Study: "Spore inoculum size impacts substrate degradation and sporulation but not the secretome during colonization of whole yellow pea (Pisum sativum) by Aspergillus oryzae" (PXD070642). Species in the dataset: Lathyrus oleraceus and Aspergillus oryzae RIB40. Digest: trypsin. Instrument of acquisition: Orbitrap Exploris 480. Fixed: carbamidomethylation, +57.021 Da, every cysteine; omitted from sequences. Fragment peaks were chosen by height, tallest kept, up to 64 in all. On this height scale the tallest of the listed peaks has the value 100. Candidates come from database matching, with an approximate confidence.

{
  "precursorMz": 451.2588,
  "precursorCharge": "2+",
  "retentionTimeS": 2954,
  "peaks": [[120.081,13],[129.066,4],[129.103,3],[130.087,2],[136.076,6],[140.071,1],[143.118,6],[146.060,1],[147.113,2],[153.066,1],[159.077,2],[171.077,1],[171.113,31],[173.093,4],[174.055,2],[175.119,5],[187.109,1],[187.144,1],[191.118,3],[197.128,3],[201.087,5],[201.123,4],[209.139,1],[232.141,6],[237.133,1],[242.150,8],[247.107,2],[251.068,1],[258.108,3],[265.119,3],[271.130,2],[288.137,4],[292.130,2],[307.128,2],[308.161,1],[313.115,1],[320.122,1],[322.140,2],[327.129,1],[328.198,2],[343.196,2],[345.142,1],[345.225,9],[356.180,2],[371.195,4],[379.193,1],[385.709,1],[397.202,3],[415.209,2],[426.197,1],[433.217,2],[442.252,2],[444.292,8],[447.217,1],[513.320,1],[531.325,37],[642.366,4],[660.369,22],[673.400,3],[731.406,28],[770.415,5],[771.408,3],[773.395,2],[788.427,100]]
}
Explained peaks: 129.07 -> internal-GA, 143.12 -> a2, 171.11 -> b2, 173.09 -> internal-AE-CO, 175.12 -> y1, 187.11 -> internal-SV, 201.09 -> internal-AE, 232.14 -> y2, 242.15 -> b3, 258.11 -> internal-GAE, 328.20 -> y3-NH3, 343.20 -> a4, 345.14 -> internal-GAES, 345.23 -> y3, 371.20 -> b4, 385.71 -> y8-H2O++, 442.25 -> parent-H2O++, 444.29 -> y4, 513.32 -> y5-H2O, 531.33 -> y5, 660.37 -> y6, 731.41 -> y7, 770.42 -> y8-H2O, 788.43 -> y8
Peptide: IGAESVLGR
Certainty: 0.99
Modified residues: none
Calculated mass: 900.5029 Da
Error: +0.2 ppm
Explained intensity: 76%
Cleavages seen: 8 of 8
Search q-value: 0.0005
Protein match: Superoxide dismutase [Cu-Zn] (sodC, Q877B5)
Protein's organism: Aspergillus oryzae
Measured neutral mass: 900.503 Da
Residues the ladder does not order: none